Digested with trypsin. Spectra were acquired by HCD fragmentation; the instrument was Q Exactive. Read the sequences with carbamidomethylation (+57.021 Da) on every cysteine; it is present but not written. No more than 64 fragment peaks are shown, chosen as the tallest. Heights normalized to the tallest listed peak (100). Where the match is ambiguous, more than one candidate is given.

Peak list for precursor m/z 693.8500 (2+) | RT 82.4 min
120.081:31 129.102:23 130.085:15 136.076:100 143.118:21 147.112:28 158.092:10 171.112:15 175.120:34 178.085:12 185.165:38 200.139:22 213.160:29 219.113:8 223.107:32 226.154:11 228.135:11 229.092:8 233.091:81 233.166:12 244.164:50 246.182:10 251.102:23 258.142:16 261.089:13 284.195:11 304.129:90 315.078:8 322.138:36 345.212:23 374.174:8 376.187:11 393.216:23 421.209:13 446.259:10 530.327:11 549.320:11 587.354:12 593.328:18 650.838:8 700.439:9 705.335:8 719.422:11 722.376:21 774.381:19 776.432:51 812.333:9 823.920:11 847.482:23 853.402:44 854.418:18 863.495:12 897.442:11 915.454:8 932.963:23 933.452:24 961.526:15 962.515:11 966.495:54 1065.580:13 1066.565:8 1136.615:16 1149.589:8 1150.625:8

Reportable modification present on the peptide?
No, there is none to report.

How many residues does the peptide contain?
Its length is 12 residues.

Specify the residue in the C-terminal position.
K = lysine.

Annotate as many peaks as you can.
147.112,y1 +K
244.164,y2 +P
345.212,y3 +T
446.259,y4 +T
593.328,y5 +F
722.376,y6 +E
853.402,y7 +M
966.495,y8 +L
251.102,b2 +YS
322.138,b3 +A
421.209,b4 +V
129.102,y1-18
130.085,y1-17
226.154,y2-18
705.335,y6-17
233.091,b2-18
304.129,b3-18
223.107,a2
143.118,int. AV-28
171.112,int. AV
185.165,int. VL-28
213.160,int. VL
261.089,int. ME
284.195,int. AVL
374.174,int. LME
120.081,Imm-F
136.076,Imm-Y

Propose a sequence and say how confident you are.
YSAVLMEFTTPK - near certain, 99%

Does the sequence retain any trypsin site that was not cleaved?
Zero missed sites.

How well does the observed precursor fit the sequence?
The deviation from the calculated m/z of 693.8523 is -3.3 ppm.

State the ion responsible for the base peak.
The ion observed at m/z 136.076 is Imm-Y. It represents the immonium ion of tyrosine.